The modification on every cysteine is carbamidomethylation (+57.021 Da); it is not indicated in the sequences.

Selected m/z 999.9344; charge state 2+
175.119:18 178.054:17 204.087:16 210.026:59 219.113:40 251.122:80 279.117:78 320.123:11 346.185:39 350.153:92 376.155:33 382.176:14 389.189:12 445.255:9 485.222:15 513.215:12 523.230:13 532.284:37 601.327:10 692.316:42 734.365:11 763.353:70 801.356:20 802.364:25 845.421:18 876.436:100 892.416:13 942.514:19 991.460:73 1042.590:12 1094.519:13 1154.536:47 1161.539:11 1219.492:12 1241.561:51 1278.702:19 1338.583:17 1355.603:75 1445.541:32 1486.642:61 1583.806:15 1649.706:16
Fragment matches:
y1+	175.119
y4+	346.185
y5+	445.255
y6+	532.284
y7+	692.316
y8+	763.353
y9+	876.436
y10+	991.460
y11+	1154.536
y12+	1241.561
y13+	1355.603
y14+	1486.642
y15+	1649.706
b2+	279.117
b3+	350.153
b4+	513.215
y13-NH3+	1338.583
b10-NH3+	1219.492
a2+	251.122
a4+	485.222
int. FA	219.113
int. FAY	382.176
Suggested sequence: MFAYMNSYDLACSVGGGR
Confidence in the match: fairly confident, 90%
Modifications: only the fixed ones
Molecular formula: C85H127N23O27S3
Calculated mass: 1997.8434 Da
Explained intensity: 73%
Bond coverage: 14 of 17
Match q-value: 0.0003
Observed mass: 1997.854 Da

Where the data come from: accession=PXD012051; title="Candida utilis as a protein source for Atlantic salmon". Sample species: Salmo salar. Experimental condition: material: blood plasma. The proteins had been digested by trypsin. Spectra were acquired on Q Exactive.